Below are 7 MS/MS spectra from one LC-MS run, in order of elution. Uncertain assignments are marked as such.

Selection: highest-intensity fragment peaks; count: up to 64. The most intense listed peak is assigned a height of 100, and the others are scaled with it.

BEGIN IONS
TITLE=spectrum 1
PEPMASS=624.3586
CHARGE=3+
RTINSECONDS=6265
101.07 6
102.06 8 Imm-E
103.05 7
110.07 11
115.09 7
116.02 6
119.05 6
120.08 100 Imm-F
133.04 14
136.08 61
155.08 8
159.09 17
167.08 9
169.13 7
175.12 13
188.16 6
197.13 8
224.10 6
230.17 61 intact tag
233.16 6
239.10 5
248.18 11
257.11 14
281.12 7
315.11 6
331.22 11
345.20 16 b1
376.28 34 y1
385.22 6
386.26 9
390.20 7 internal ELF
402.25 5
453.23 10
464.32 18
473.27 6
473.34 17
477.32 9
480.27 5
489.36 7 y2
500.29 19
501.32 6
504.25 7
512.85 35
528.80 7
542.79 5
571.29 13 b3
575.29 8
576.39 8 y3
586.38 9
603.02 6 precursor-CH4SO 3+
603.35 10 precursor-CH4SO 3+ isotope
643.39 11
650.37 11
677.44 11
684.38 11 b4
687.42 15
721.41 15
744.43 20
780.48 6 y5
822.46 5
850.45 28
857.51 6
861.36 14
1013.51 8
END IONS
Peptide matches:
1) (tmt)-DPELFM(ox)LGFSLK(tmt)	0.60

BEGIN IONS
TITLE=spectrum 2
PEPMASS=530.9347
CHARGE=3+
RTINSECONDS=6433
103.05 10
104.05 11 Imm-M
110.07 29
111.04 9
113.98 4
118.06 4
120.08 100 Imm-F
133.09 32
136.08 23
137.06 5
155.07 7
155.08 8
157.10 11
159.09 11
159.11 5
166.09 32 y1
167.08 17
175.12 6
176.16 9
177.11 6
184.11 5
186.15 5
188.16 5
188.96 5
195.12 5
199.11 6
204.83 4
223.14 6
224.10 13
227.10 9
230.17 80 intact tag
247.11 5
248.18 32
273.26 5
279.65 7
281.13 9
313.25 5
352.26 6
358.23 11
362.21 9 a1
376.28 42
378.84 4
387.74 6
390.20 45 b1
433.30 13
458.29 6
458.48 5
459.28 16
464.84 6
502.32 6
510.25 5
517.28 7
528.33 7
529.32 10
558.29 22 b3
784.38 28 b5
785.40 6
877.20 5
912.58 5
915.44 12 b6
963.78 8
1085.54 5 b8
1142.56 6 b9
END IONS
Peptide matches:
1) (tmt)-C(cam)PAPEMLGGPSVF	0.99
Bonds covered: 7 of 12
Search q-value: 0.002
Stretches of unproven order: P2-A3, P4-E5, L7-G8, P10-V12

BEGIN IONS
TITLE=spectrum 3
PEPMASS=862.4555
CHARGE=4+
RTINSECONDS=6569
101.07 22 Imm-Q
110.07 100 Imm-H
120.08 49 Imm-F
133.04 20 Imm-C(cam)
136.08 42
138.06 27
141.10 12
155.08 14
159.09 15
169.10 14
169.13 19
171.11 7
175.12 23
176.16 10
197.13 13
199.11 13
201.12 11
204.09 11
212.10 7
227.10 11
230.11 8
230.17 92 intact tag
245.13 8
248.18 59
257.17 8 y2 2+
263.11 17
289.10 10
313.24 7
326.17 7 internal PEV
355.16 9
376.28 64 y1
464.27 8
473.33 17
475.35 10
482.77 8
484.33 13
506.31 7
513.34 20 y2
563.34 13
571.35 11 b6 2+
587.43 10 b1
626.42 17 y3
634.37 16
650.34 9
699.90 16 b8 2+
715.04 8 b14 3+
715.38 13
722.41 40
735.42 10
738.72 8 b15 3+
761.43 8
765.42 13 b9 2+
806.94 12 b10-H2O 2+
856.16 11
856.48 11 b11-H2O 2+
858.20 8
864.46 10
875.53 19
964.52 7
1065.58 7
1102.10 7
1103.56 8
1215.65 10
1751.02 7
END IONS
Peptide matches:
1) (tmt)-K(tmt)PEVTQEQMTVFHEALAC(cam)M(ox)DLHK(tmt) isolated at M+1	0.40
2) (tmt)-K(tmt)PEVTQEQMTVFH(ox)EALAC(cam)MDLHK(tmt) isolated at M+1	0.35
3) (tmt)-K(tmt)PEVTQEQM(ox)TVFHEALAC(cam)MDLHK(tmt) isolated at M+1	0.10

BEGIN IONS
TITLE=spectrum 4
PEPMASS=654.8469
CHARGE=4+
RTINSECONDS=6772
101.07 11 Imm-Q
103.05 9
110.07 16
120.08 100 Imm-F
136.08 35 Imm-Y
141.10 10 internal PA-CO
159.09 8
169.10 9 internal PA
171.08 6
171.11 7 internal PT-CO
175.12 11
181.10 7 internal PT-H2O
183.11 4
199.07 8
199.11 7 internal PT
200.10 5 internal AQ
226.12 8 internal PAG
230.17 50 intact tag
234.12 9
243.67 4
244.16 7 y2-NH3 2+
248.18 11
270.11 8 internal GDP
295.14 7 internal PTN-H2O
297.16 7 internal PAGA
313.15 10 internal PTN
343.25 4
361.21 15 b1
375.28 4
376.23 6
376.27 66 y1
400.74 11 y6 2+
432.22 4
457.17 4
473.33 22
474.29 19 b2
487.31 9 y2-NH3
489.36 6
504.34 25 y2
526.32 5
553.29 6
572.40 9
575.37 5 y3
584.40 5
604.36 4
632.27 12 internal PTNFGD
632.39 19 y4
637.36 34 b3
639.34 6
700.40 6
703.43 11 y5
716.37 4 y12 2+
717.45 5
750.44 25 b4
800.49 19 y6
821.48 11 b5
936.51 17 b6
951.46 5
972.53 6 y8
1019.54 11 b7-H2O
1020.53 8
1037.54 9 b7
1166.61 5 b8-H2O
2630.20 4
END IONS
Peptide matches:
1) (tmt)-MLYLADTFPTNFGDPAGAQK(tmt) isolated at M+1	0.99
Bonds covered: 15 of 19
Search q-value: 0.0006
Stretches of unproven order: P9-F12, G13-D14

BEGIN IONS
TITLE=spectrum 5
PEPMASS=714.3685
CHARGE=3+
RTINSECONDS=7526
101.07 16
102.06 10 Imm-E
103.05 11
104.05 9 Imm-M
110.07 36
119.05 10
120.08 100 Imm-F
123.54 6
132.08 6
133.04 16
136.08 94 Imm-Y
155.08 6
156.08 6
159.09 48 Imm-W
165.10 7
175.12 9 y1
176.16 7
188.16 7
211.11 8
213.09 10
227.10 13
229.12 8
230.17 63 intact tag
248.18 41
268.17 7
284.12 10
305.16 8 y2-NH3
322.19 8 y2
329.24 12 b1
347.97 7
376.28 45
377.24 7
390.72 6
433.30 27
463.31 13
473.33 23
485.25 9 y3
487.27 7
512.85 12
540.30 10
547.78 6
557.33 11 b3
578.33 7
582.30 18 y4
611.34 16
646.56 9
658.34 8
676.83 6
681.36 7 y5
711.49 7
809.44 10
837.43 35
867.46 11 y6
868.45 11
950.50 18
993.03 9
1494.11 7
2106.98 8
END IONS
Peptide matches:
1) (tmt)-VPMM(ox)NLEDVWVPYFR	0.70

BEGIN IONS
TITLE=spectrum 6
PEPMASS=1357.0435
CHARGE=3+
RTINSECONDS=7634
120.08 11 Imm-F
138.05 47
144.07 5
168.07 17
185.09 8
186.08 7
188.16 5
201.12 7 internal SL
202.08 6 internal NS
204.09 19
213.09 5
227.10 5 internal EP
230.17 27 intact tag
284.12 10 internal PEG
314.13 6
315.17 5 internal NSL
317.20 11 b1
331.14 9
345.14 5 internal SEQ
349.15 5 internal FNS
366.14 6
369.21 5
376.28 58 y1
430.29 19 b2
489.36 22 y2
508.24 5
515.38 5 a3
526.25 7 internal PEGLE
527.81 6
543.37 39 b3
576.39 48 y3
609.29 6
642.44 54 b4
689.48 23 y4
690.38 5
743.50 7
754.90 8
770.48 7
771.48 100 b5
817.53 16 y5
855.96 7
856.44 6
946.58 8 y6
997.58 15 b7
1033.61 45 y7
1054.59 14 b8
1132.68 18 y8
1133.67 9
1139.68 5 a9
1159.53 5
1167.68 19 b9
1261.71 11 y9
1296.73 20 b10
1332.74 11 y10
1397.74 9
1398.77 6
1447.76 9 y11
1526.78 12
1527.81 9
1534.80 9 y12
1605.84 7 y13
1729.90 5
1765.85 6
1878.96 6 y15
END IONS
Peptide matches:
1) (tmt)-SLLVEPEGLETETTFNSLLC(cam)ASDAEVSEQLSLK(tmt) isolated at M+1	0.95
Bonds covered: 23 of 32
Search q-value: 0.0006
Stretches of unproven order: P6-E7, T11-L18, L19-C20

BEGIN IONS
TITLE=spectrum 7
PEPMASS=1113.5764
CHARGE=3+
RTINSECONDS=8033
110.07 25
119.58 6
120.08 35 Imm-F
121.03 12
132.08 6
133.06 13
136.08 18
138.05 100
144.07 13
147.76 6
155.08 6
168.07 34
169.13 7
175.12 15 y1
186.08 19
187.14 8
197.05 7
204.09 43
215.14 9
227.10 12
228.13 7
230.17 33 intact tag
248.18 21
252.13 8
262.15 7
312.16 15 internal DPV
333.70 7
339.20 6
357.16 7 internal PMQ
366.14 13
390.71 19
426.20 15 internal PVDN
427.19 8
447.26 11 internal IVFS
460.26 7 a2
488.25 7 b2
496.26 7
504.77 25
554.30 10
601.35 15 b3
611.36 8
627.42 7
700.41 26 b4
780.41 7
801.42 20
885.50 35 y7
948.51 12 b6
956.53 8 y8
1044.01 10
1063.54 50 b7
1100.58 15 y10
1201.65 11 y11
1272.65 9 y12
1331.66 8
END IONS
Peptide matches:
1) (tmt)-EELVTFDPVDNIVFSMATGSAPMQLQLR isolated at M+1	0.90
Bonds covered: 11 of 27
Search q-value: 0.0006
Stretches of unproven order: E1-E2, T5-F6, P8-M16, G19-S20, P22-L27

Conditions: Organism(s): Canis lupus familiaris. Experimental condition: material: blood plasma. The proteins underwent trypsin digestion. For these measurements the instrument was Q Exactive Plus.